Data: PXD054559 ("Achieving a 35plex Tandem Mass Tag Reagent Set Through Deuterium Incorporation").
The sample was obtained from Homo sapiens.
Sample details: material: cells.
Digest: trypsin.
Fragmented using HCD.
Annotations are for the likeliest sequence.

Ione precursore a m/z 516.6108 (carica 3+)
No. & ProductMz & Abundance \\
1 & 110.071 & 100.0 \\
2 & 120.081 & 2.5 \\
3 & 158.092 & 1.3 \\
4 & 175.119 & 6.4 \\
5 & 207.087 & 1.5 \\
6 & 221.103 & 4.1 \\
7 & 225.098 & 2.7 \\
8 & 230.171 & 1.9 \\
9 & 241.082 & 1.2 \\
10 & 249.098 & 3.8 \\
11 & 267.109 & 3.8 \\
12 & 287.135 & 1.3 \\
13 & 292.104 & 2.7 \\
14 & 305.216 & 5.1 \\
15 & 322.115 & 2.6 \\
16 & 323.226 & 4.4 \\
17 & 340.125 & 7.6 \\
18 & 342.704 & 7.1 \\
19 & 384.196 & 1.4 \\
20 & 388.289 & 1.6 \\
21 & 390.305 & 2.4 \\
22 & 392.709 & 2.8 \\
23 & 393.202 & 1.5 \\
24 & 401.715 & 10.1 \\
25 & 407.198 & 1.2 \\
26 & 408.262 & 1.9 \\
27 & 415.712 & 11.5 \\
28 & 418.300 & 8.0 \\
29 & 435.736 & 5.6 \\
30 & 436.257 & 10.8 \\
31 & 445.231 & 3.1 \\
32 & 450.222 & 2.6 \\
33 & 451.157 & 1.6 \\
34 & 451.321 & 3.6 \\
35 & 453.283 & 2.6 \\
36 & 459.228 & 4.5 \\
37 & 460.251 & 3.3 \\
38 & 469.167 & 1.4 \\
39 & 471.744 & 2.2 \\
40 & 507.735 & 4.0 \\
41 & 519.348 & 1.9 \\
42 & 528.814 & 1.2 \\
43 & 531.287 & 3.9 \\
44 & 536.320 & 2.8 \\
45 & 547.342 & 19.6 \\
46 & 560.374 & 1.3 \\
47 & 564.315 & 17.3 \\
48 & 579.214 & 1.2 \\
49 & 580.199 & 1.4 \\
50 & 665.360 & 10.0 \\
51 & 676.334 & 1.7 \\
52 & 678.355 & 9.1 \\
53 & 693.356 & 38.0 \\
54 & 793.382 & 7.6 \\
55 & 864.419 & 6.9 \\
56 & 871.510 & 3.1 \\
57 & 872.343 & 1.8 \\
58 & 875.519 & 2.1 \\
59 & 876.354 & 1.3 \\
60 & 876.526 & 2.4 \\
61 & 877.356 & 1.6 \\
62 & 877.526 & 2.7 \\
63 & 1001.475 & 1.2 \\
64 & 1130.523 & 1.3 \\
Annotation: y1 = 175.119 | y4 = 460.251 | y5 = 531.287 | y6 = 678.355 | y7 = 793.382 | y8 = 864.419 | y9 = 1001.475 | y10 = 1130.523 | b1 = 418.300 | b2 = 547.342 | b3^2+ = 342.704 | b5^2+ = 435.736 | y1-NH3 = 158.092 | y2-NH3 = 287.135 | a1 = 390.305 | a2 = 519.348 | int. EH-H2O = 249.098 | int. EH = 267.109 | immonium H = 110.071 | immonium F = 120.081 | whole tag = 305.216
Leading candidate: (tmtpro)-IEHADFAGVER 99%
Mods: a TMTpro tag on the N-terminus
Theoretical neutral mass: 1546.8064 Da
Error: +2.7 ppm
Share of listed intensity explained: 52%
Cleavages seen: 8 of 10
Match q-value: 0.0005
Source protein: T-complex protein 1 subunit beta (CCT2, P78371)
Species: Homo sapiens
Cleavage: one end was not made by the enzyme
Residues whose order the peaks leave open: G8-E10